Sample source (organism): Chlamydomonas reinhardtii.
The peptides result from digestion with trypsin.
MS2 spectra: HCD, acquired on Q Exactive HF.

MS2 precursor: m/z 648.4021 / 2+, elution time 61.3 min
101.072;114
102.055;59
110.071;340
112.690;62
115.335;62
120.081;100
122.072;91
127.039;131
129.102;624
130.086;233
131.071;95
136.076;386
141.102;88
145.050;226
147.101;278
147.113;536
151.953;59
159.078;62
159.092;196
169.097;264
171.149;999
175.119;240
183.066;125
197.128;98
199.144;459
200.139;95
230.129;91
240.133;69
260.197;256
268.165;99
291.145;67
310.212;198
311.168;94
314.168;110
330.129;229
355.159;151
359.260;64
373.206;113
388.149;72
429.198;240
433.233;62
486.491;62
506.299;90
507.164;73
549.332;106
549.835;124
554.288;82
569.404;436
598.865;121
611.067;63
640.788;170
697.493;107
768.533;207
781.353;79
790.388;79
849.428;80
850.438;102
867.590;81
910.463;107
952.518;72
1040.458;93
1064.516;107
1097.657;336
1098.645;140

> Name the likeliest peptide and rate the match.
1. VVDDVAKPIVIK, very high

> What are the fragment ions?
171.149 a2; 129.102 y1-H2O; 147.113 y1; 199.144 b2; 569.404 y5; 1097.657 y10; 260.197 y2; 429.198 b4; 130.086 y1-NH3; 330.129 int VDD; 768.533 y7; 310.212 int PIV; 549.835 y10++ iso1; 598.865 y11++; 314.168 b3; 697.493 y6; 549.332 y10++; 359.260 y3

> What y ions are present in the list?
y1, y2, y3, y5, y6, y7, y10 and y11.

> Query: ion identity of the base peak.
The ion observed at m/z 171.149 is a2. It represents the first 2 residues (VV), charge 1+, minus CO.

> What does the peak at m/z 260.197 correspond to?
m/z 260.197 is labelled y2, which refers to the last 2 residues (IK), charge 1+.

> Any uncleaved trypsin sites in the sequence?
None present.